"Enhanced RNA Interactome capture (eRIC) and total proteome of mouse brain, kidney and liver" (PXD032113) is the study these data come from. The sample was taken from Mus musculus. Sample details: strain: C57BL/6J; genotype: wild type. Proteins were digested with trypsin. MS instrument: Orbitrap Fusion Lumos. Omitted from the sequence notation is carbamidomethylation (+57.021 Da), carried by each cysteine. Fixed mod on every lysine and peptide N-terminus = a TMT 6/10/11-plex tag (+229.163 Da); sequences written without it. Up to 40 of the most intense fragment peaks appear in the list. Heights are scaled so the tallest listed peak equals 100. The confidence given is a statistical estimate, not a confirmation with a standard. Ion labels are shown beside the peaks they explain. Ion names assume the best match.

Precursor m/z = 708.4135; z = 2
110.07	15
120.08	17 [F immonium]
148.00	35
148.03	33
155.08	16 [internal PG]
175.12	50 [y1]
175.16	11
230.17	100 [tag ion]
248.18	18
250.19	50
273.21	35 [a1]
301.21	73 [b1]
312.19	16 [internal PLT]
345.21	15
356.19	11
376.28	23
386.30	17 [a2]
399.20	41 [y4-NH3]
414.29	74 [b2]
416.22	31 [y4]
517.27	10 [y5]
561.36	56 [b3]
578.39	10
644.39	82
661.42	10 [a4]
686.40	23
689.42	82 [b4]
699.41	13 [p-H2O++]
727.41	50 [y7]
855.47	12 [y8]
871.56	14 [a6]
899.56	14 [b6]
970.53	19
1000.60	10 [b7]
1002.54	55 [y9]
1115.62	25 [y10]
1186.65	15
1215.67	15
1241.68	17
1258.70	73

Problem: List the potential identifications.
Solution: ALFQPLTPGSR
Conf.: 0.99

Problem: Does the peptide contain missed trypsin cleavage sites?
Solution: Missed cleavages: none.

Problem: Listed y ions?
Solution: y1, y4, y5, y7, y8, y9 and y10.

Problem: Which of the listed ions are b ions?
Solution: b1, b2, b3, b4, b6 and b7.